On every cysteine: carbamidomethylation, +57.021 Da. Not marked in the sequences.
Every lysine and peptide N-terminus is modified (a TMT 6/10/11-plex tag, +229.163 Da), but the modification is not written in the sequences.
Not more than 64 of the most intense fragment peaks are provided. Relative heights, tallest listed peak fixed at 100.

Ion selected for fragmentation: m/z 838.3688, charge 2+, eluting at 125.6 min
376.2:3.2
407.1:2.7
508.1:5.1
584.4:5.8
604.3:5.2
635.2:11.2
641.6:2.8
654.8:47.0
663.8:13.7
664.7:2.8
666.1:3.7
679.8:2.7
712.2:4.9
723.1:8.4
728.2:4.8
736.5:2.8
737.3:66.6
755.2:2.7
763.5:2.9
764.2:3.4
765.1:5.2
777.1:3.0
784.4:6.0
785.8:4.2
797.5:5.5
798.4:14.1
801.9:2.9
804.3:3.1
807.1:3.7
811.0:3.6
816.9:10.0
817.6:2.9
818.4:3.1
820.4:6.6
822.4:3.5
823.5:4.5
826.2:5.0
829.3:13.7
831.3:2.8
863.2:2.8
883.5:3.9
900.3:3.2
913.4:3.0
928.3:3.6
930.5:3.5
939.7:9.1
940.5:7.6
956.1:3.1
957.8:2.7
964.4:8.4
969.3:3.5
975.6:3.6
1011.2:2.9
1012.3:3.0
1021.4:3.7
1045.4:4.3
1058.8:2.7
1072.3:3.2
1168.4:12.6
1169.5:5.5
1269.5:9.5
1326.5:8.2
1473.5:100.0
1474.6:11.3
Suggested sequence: CDVCAEGFTGFPS (confidence 0.99)
Modified residues: only the fixed ones
Share of listed intensity explained: 37%
Cleavages seen: 8 of 12
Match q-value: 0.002
Source protein: Laminin subunit alpha-5 (LAMA5, O15230)
Taxon: Homo sapiens
Order taken from the database: C1-V3, A5-E6, P12-S13
Peak annotations:
376.2:3.2 = unknown
407.1:2.7 = y4
508.1:5.1 = y5
584.4:5.8 = unknown
604.3:5.2 = b3
635.2:11.2 = unknown
641.6:2.8 = unknown
654.8:47.0 = unknown
663.8:13.7 = unknown
664.7:2.8 = unknown
666.1:3.7 = unknown
679.8:2.7 = unknown
712.2:4.9 = y7
723.1:8.4 = unknown
728.2:4.8 = unknown
736.5:2.8 = unknown
737.3:66.6 = unknown
755.2:2.7 = unknown
763.5:2.9 = unknown
764.2:3.4 = b4
765.1:5.2 = unknown
777.1:3.0 = unknown
784.4:6.0 = unknown
785.8:4.2 = unknown
797.5:5.5 = unknown
798.4:14.1 = unknown
801.9:2.9 = unknown
804.3:3.1 = unknown
807.1:3.7 = unknown
811.0:3.6 = unknown
816.9:10.0 = unknown
817.6:2.9 = unknown
818.4:3.1 = unknown
820.4:6.6 = unknown
822.4:3.5 = unknown
823.5:4.5 = unknown
826.2:5.0 = unknown
829.3:13.7 = precursor-18^2+
831.3:2.8 = unknown
863.2:2.8 = unknown
883.5:3.9 = unknown
900.3:3.2 = unknown
913.4:3.0 = unknown
928.3:3.6 = unknown
930.5:3.5 = unknown
939.7:9.1 = unknown
940.5:7.6 = unknown
956.1:3.1 = unknown
957.8:2.7 = unknown
964.4:8.4 = b6
969.3:3.5 = unknown
975.6:3.6 = unknown
1011.2:2.9 = unknown
1012.3:3.0 = unknown
1021.4:3.7 = b7
1045.4:4.3 = unknown
1058.8:2.7 = unknown
1072.3:3.2 = y10
1168.4:12.6 = b8
1169.5:5.5 = b8 isotope
1269.5:9.5 = b9
1326.5:8.2 = b10
1473.5:100.0 = b11
1474.6:11.3 = b11 isotope

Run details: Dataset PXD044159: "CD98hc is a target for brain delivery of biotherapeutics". Taxon: Homo sapiens. Digestion of the proteins employed trypsin. Precursors were fragmented using CID; instrument: Orbitrap Fusion. Fragments were measured at unit resolution, so match them within 0.5 m/z.